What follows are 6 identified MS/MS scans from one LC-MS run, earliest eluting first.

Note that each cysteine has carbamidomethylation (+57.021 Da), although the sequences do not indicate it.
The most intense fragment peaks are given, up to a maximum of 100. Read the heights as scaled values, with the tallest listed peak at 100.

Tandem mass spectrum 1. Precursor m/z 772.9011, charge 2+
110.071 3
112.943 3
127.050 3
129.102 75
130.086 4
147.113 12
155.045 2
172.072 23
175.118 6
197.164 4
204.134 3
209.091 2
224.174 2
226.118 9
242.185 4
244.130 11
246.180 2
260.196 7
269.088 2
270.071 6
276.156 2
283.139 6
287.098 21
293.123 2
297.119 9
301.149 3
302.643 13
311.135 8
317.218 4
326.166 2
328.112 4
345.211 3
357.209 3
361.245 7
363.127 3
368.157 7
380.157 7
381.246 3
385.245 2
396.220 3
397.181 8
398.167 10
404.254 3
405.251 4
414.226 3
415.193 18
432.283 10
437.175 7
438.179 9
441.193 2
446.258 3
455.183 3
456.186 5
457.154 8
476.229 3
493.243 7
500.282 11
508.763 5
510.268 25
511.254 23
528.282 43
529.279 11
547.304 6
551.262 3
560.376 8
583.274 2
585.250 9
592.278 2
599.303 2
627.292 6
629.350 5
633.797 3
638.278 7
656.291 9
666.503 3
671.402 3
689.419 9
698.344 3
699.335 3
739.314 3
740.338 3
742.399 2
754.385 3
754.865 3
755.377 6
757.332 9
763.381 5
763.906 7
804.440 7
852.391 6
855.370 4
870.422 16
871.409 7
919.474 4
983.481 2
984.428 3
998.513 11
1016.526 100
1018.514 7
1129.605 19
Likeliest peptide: NGDKLPDDEKATLK with an M+1 precursor
Chance of being right: 99%
Share of listed intensity explained: 65%; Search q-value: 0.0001; Order not fixed by the main ion series: N1-G2
Peak assignments: 147.113 y1, 260.196 y2, 361.245 y3, 432.283 y4, 560.376 y5, 689.419 y6, 804.440 y7, 919.474 y8, 1016.526 y9, 508.763 y9++, 1129.605 y10, 629.350 y11++, 172.072 b2, 287.098 b3, 415.193 b4, 528.282 b5, 855.370 b8, 984.428 b9, 592.278 b11++, 129.102 y1-H2O, 130.086 y1-NH3, 242.185 y2-H2O, 671.402 y6-H2O, 998.513 y9-H2O, 155.045 b2-NH3, 269.088 b3-H2O, 270.071 b3-NH3, 397.181 b4-H2O, 398.167 b4-NH3, 510.268 b5-H2O, 511.254 b5-NH3, 583.274 b11-H2O++, 633.797 b12-H2O++, 500.282 a5, 244.130 internal-DK, 301.149 internal-GDK, 328.112 internal-PDD, 457.154 internal-PDDE, 585.250 internal-PDDEK, 656.291 internal-PDDEKA

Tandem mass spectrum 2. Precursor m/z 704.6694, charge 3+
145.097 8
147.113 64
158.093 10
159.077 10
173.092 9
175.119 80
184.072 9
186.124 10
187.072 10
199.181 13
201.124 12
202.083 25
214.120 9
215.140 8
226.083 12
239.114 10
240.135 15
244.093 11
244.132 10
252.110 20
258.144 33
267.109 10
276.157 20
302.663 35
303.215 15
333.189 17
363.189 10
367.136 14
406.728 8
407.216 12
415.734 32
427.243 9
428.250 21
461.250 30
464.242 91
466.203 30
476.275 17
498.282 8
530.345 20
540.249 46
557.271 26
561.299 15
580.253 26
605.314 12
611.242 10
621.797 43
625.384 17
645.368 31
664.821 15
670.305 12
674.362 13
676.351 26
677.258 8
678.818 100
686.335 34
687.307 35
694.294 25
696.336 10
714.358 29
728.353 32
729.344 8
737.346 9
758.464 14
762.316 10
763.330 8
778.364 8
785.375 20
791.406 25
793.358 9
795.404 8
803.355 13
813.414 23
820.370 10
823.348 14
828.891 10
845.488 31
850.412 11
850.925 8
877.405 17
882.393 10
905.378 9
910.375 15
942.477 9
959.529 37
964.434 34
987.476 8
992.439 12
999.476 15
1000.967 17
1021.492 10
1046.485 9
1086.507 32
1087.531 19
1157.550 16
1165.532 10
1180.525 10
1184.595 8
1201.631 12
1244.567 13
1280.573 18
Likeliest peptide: HNDVNNESNQNSLDNLKR with an M+1 precursor
Chance of being right: 99%
Share of listed intensity explained: 22%; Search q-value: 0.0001; Order not fixed by the main ion series: N9-Q10, N15-L16
Peak assignments: 175.119 y1, 303.215 y2, 530.345 y4, 645.368 y5, 758.464 y6, 845.488 y7, 959.529 y8, 1201.631 y10, 987.476 y17++, 252.110 b2, 367.136 b3, 184.072 b3++, 466.203 b4, 580.253 b5, 694.294 b6, 823.348 b7, 910.375 b8, 158.093 y1-NH3, 1184.595 y10-NH3, 677.258 b6-NH3

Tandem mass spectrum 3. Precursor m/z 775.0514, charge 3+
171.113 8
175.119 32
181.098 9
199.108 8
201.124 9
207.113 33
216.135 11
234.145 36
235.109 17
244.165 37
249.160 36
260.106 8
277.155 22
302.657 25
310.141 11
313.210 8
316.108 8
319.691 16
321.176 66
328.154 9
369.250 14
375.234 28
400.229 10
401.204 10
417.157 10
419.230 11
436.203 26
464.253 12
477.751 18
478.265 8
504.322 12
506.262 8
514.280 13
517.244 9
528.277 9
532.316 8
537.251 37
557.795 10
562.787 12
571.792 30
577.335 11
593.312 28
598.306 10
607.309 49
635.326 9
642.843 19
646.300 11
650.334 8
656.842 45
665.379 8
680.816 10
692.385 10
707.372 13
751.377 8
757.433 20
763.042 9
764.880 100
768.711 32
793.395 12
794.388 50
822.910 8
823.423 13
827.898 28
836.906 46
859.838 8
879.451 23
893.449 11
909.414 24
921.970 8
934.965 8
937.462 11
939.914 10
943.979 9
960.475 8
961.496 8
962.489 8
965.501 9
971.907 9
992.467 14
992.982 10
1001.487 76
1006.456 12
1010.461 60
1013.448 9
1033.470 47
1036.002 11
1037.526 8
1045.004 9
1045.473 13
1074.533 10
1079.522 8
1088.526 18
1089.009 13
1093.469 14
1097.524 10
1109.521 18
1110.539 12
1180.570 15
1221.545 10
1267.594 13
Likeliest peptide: RRPVEAMNTSAVTDGSITDSSK with an M+1 precursor
Chance of being right: 99%
Share of listed intensity explained: 55%; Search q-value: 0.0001; Order not fixed by the main ion series: P3-E5, A6-N8
Peak assignments: 234.145 y2, 321.176 y3, 436.203 y4, 537.251 y5, 650.334 y6, 794.388 y8, 909.414 y9, 1010.461 y10, 1109.521 y11, 1180.570 y12, 1267.594 y13, 313.210 b2, 319.691 b5++, 477.751 b8++, 528.277 b9++, 571.792 b10++, 607.309 b11++, 656.842 b12++, 707.372 b13++, 764.880 b14++, 793.395 b15++, 836.906 b16++, 893.449 b17++, 943.979 b18++, 1001.487 b19++, 1045.004 b20++, 1088.526 b21++, 216.135 y2-H2O, 692.385 b6-NH3, 823.423 b7-NH3, 937.462 b8-NH3, 1037.526 b9-H2O, 562.787 b10-H2O++, 598.306 b11-H2O++, 827.898 b16-H2O++, 934.965 b18-H2O++, 992.982 b19-NH3++, 1036.002 b20-H2O++, 1079.522 b21-H2O++, 768.711 p-H2O+++, 171.113 internal-AV, 201.124 internal-VT

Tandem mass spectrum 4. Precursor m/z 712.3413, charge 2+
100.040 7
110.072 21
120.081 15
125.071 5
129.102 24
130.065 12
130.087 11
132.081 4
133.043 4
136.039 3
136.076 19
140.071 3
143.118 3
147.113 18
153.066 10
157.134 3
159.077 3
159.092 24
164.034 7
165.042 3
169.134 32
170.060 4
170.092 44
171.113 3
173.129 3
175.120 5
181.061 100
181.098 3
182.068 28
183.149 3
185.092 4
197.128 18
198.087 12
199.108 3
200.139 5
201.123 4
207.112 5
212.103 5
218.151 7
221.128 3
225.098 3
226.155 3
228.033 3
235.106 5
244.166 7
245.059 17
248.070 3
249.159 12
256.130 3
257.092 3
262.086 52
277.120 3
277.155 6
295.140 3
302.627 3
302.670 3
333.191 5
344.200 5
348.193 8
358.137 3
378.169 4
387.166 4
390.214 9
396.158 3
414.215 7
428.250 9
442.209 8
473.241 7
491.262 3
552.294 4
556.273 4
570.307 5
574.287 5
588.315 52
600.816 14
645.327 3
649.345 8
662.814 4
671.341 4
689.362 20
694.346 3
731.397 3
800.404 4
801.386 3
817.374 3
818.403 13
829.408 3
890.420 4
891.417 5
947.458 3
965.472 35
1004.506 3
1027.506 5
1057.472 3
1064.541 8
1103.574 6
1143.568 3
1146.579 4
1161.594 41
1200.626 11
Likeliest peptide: NM[Oxidation]PVFETPTGWK with an M+1 precursor
Chance of being right: 99%
Share of listed intensity explained: 41%; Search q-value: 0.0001; Order not fixed by the main ion series: N1-M2
Peak assignments: 147.113 y1, 333.191 y2, 390.214 y3, 491.262 y4, 588.315 y5, 689.362 y6, 818.403 y7, 965.472 y8, 1064.541 y9, 1161.594 y10, 262.086 b2, 129.102 y1-H2O, 130.087 y1-NH3, 570.307 y5-H2O, 947.458 y8-H2O, 198.087 b2-CH4SO, 245.059 b2-NH3, 295.140 b3-CH4SO, 256.130 internal-PTG, 378.169 internal-FET, 442.209 internal-PTGW, 473.241 internal-PVFE, 574.287 internal-PVFET, 671.341 internal-PVFETP, 120.081 immonium F, 159.092 immonium W

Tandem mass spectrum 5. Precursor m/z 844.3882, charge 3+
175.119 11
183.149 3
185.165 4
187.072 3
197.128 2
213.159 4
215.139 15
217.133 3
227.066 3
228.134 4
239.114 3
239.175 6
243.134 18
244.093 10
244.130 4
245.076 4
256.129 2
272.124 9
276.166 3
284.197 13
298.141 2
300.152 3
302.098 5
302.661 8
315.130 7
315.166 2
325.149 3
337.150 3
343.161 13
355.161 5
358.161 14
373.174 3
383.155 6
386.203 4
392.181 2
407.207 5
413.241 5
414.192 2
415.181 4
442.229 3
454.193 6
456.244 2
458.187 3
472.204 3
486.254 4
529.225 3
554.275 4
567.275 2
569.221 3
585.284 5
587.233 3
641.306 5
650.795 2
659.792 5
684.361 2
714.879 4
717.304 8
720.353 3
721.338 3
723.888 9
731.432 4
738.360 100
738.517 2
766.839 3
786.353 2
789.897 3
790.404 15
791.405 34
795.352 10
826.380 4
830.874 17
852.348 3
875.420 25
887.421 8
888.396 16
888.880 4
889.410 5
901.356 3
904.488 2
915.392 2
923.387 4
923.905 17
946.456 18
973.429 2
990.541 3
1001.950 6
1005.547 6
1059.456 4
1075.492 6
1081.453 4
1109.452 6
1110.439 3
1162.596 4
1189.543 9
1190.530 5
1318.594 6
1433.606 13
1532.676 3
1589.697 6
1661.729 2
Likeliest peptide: AVLEDGVADAGVDENEAHPSFMTR with an M+1 precursor
Chance of being right: 99%
Share of listed intensity explained: 66%; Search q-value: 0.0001; Order not fixed by the main ion series: A1-L3
Peak assignments: 175.119 y1, 276.166 y2, 407.207 y3, 554.275 y4, 641.306 y5, 738.360 y6, 875.420 y7, 946.456 y8, 1075.492 y9, 1189.543 y10, 1318.594 y11, 659.792 y11++, 1433.606 y12, 717.304 y12++, 1532.676 y13, 766.839 y13++, 1589.697 y14, 795.352 y14++, 830.874 y15++, 888.396 y16++, 923.905 y17++, 973.429 y18++, 1001.950 y19++, 1059.456 y20++, 284.197 b3, 413.241 b4, 585.284 b6, 684.361 b7, 720.353 y6-H2O, 721.338 y6-NH3, 650.795 y11-H2O++, 786.353 y14-H2O++, 915.392 y17-NH3++, 567.275 b6-H2O, 185.165 internal-VL-CO, 187.072 internal-AD, 213.159 internal-VL, 215.139 internal-LE-CO, 227.066 internal-ED-H2O, 228.134 internal-GVA, 243.134 internal-LE, 244.093 internal-EN, 245.076 internal-ED, 272.124 internal-DGV, 302.098 internal-EDG, 315.130 internal-NEA, 343.161 internal-DGVA, 358.161 internal-LED, 415.181 internal-LEDG, 458.187 internal-VDEN

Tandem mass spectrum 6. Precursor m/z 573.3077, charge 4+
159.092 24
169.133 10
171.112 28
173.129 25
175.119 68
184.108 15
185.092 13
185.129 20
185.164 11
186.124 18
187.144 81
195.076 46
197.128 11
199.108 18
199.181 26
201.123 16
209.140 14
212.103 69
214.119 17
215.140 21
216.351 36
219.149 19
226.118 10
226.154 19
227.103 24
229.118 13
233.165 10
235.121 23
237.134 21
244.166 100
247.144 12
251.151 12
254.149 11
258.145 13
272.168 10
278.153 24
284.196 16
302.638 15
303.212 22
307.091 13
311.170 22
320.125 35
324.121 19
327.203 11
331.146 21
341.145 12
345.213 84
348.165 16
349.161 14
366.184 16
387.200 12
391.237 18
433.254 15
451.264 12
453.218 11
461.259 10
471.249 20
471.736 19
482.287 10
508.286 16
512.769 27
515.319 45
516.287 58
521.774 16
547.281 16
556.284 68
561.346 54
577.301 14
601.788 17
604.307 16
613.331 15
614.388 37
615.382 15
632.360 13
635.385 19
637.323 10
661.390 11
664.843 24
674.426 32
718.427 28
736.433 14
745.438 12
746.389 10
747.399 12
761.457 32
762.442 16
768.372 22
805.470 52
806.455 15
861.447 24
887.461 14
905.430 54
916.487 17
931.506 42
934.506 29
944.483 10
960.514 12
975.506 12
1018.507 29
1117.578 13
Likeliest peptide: NPHPGRPDAPLTCLFVASLPK with an M+3 precursor
Chance of being right: 90%
Share of listed intensity explained: 17%; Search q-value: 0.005; Order not fixed by the main ion series: N1-P2, P4-A9, P10-L14, A17-L19, P20-K21
Peak assignments: 244.166 y2, 515.319 y5, 614.388 y6, 761.457 y7, 212.103 b2, 349.161 b3, 471.736 b9++, 226.154 y2-H2O, 195.076 b2-NH3, 184.108 a2

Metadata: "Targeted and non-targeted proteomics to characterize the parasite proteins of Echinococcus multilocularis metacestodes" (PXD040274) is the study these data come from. Material from Echinococcus multilocularis was analysed. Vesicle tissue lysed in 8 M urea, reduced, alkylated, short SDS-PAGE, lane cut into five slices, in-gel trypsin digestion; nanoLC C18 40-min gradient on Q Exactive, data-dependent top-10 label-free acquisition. Experimental condition: material: metacestode vesicle tissue; method: nanoLC C18, Q Exactive, data-dependent label-free. Cleavage enzyme: trypsin. Fragmentation | HCD.